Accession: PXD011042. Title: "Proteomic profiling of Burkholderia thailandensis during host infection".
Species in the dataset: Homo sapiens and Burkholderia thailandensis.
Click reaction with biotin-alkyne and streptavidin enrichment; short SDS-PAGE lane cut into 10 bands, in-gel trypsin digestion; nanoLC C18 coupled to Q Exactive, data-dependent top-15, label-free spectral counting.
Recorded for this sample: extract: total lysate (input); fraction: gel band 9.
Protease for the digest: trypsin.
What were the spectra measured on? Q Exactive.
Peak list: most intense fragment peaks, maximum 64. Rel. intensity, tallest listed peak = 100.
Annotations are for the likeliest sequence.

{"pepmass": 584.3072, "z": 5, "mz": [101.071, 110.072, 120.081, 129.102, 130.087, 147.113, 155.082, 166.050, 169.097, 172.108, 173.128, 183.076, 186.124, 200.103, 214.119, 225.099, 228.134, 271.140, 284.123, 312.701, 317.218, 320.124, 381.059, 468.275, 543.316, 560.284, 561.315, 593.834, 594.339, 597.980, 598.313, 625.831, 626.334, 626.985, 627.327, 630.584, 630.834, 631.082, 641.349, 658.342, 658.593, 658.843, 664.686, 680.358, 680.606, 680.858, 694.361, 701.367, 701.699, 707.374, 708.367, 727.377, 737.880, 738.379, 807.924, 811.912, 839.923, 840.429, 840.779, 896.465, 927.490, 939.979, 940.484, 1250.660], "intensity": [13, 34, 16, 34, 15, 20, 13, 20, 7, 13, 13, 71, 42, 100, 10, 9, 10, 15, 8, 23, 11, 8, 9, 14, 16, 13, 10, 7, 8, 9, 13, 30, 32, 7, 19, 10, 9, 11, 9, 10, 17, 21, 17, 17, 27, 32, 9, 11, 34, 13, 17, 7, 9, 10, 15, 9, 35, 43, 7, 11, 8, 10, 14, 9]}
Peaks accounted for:
147.113 → y1
317.218 → y3
543.316 → y5
1250.660 → y11
625.831 → y11²⁺
694.361 → y12²⁺
737.880 → y13²⁺
839.923 → y15²⁺
560.284 → y15³⁺
896.465 → y16²⁺
597.980 → y16³⁺
939.979 → y17²⁺
626.985 → y17³⁺
664.686 → y18³⁺
200.103 → b2
271.140 → b3
129.102 → y1-H2O
130.087 → y1-NH3
593.834 → y11-CH4SO²⁺
807.924 → y15-CH4SO²⁺
183.076 → b2-NH3
172.108 → a2
225.099 → int(SH)
228.134 → int(LN)
284.123 → int(PEG)
561.315 → int(PVVHQ)
101.071 → imm Q
110.072 → imm H
120.081 → imm F
594.339 → y11-CH4SO²⁺ M+1
598.313 → y16³⁺ M+1
626.334 → y11²⁺ M+1
738.379 → y13²⁺ M+1
840.429 → y15²⁺ M+1
940.484 → y17²⁺ M+1
Top candidate: AQAQGDKLNLSLGFSHPVVHQM(+15.99)PEGIK
Confidence: high
Close rivals: nothing close
Formula: C128H205N37O39S
Calculated mass: 2916.4916 Da
Error: +2.7 ppm
Matched intensity: 61%
Protein: Large ribosomal subunit protein uL6 (rplF, Q2SU42)
Protein positions: 95-121
Order not shown by the fragments: A1-Q2, Q4-N9, G13-F14, P17-M22, P23-E24, G25-I26